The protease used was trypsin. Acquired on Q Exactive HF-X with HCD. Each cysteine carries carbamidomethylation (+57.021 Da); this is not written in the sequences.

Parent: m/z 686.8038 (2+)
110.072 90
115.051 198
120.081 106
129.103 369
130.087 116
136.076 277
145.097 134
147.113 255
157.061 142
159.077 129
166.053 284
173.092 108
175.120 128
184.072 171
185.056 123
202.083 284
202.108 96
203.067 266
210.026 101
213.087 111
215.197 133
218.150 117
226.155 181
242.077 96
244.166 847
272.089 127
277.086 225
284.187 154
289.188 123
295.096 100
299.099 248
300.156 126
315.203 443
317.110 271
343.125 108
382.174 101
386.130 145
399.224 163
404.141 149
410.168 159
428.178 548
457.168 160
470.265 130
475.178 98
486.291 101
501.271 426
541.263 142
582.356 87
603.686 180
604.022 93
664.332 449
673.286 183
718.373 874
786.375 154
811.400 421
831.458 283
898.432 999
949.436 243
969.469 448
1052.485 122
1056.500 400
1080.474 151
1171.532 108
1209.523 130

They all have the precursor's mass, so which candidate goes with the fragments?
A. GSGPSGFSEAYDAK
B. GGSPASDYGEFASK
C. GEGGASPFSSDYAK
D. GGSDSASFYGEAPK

Best fit: D

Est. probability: 0.99
Fragment ions: 115.051 = b2; 120.081 = imm F; 129.103 = y1-H2O; 130.087 = y1-NH3; 136.076 = imm Y; 147.113 = y1; 159.077 = int(SA); 184.072 = b3-H2O; 185.056 = int(SD-H2O); 202.083 = b3; 203.067 = int(SD); 226.155 = y2-H2O; 244.166 = y2; 299.099 = b4-H2O; 315.203 = y3; 317.110 = b4; 386.130 = b5-H2O; 404.141 = b5; 457.168 = b6-H2O; 475.178 = b6; 501.271 = y5; 664.332 = y6; 811.400 = y7; 898.432 = y8; 969.469 = y9; 1056.500 = y10; 1171.532 = y11